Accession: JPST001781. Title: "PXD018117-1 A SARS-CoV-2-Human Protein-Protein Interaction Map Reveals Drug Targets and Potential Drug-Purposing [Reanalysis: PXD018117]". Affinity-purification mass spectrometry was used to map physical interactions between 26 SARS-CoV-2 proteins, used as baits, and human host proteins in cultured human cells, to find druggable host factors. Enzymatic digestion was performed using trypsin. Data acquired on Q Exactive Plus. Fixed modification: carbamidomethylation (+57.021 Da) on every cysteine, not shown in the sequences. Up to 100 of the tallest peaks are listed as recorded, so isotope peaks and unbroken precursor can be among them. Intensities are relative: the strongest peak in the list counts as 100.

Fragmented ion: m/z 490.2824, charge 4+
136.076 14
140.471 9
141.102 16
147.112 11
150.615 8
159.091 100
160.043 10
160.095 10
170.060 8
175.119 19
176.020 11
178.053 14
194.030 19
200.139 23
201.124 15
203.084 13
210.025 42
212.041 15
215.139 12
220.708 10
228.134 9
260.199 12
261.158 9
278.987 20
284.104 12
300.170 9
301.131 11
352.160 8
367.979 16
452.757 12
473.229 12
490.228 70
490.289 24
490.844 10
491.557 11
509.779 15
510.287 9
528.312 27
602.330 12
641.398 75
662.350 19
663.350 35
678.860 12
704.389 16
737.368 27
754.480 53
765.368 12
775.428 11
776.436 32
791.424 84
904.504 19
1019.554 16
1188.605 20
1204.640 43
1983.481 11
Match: KQITGLLWNLSSNDKLK 99%
Modifications: none
Elemental formula: C88H148N24O26
Precursor error: +0.4 ppm
Explained intensity: 47%
Bonds covered: 9 of 16
Precursor neutral mass: 1957.100 Da
Peak identities:
159.091  imm W
791.424  y7
641.398  b6
754.480  b7
1204.640  y10
528.312  b5
200.139  internal NL-CO
904.504  y8
704.389  y6
201.124  internal LS
509.779  y9^2
215.139  internal IT
452.757  y8^2
260.199  y2
301.131  internal WN
147.112  y1
160.095  imm W 13C
228.134  internal NL
300.170  internal LW